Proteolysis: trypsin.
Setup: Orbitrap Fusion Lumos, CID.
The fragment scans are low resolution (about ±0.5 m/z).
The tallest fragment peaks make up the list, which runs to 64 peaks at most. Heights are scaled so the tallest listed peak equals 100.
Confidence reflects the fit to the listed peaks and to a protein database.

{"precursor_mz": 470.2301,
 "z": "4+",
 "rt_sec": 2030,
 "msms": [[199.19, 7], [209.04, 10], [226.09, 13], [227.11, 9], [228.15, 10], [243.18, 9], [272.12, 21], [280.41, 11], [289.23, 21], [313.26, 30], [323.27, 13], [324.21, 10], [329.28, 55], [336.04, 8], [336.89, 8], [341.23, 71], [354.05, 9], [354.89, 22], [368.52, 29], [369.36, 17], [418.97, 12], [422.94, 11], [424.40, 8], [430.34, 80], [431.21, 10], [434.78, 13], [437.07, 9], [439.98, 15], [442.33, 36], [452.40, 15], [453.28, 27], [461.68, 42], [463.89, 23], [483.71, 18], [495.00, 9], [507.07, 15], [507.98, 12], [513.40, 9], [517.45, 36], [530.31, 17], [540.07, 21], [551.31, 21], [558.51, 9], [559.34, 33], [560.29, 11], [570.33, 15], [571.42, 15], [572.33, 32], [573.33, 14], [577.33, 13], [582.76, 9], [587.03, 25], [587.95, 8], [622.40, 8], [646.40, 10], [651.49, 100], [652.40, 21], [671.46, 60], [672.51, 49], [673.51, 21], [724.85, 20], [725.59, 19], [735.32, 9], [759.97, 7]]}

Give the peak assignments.
651.49 is b11(2+), 430.34 is y4, 329.28 is y3, 517.45 is b13(3+), 572.33 is b5 or y10(2+), 587.03 is b10(2+), 272.12 is y2, 724.85 is b12(2+), 577.33 is y5, 431.21 is y4 13C, 558.51 is b9(2+), 243.18 is b2, 735.32 is b6, 759.97 is y13-H2O(2+)

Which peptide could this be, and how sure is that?
NKVTEYHGWGEFTGPR (secure, 99%)

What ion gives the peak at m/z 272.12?
m/z 272.12, ion y2, the last 2 residues (PR), charge 1+.

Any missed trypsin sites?
1, C-terminal to K2.

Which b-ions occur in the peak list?
b2, b6, b9, b10, b11, b12 and b13.